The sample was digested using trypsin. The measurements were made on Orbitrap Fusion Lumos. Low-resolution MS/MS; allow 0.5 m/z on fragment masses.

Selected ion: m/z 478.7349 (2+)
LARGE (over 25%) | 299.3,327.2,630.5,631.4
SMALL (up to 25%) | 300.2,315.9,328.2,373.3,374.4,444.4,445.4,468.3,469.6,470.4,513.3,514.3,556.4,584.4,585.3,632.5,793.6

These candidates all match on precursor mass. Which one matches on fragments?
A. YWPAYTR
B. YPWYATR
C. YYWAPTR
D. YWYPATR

C: YYWAPTR. b and y ions matched to peaks: 1 for A, 1 for B, 8 for C and 3 for D.

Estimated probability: 0.99
What each peak is:
* 299.3 = a2
* 327.2 = b2
* 373.3 = y3
* 374.4 = y3 13C
* 444.4 = y4
* 445.4 = y4 13C
* 513.3 = b3
* 514.3 = b3 13C
* 584.4 = b4
* 585.3 = b4 13C
* 630.5 = y5
* 631.4 = y5 13C
* 793.6 = y6